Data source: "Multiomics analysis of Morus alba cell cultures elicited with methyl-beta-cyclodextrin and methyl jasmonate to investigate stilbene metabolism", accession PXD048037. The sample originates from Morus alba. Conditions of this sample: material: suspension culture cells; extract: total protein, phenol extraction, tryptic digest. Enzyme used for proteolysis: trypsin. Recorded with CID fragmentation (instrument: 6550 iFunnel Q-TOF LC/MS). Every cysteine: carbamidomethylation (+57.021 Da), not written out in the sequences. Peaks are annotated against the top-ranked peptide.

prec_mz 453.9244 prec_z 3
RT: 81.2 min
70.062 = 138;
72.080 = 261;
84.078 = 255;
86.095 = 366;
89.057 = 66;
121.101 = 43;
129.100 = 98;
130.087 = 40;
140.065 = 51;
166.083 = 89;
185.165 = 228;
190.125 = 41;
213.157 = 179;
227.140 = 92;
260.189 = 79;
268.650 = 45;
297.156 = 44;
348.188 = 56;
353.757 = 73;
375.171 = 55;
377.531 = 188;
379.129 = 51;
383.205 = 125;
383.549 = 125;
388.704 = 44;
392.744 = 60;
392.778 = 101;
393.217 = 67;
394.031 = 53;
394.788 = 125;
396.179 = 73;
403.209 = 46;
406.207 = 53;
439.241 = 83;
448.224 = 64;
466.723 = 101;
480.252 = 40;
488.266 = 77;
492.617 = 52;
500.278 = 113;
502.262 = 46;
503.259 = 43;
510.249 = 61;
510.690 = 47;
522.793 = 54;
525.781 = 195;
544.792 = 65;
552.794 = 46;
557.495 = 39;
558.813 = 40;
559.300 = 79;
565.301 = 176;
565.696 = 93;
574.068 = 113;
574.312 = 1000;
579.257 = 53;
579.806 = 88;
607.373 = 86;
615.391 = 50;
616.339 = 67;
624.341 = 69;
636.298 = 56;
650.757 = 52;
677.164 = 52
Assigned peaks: none made
Putative peptide: no peptide assigned
Measured neutral mass: 1358.751 Da